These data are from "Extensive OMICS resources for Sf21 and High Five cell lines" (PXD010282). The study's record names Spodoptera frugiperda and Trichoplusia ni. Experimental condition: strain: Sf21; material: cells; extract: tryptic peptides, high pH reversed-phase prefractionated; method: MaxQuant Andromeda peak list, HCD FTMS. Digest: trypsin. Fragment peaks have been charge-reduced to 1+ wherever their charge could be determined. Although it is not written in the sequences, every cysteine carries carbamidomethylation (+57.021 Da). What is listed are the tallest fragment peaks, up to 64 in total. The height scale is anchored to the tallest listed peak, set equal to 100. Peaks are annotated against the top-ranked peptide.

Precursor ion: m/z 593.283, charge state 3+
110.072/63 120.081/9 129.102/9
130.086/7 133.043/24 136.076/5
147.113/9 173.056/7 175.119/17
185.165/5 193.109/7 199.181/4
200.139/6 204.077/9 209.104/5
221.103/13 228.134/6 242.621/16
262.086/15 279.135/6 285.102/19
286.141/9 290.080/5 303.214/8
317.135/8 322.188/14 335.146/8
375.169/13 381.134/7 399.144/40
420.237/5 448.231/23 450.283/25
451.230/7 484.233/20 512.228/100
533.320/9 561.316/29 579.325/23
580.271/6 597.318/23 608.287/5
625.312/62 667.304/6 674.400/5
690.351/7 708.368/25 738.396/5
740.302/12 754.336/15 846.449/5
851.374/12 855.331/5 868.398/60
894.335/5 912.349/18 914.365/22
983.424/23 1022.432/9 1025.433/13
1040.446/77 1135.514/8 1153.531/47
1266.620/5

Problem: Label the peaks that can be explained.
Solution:
110.072,H immonium
120.081,F immonium
129.102,y(1)-H2O+
130.086,y(1)-NH3+
133.043,C(cam) immonium
147.113,y(1)+
173.056,GD internal
200.139,NL-CO internal
221.103,b(2)-CH4SO+
228.134,NL internal
262.086,M[+15.9949]N internal
285.102,b(2)+
286.141,LGD internal
290.080,CE internal
303.214,y(2)+
335.146,b(3)-CH4SO+
375.169,M[+15.9949]NL internal
381.134,b(3)-H2O+
399.144,b(3)+
448.231,b(4)-CH4SO+
450.283,y(3)+
484.233,a(4)+
512.228,b(4)+
561.316,y(4)-H2O+
579.325,y(4)+
597.318,a(5)+
608.287,b(5)-NH3+
625.312,b(5)+
674.400,b(6)-CH4SO+
690.351,y(11)++
708.368,y(5)+
738.396,b(6)+
846.449,b(8)-CH4SO+
851.374,y(6)-NH3+
868.398,y(6)+
983.424,y(7)+
1022.432,y(8)-H2O+
1040.446,y(8)+
1135.514,y(9)-H2O+
1153.531,y(9)+
1266.620,y(10)+

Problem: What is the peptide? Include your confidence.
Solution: HM[+15.9949]NLILGDCEEFRK, 0.99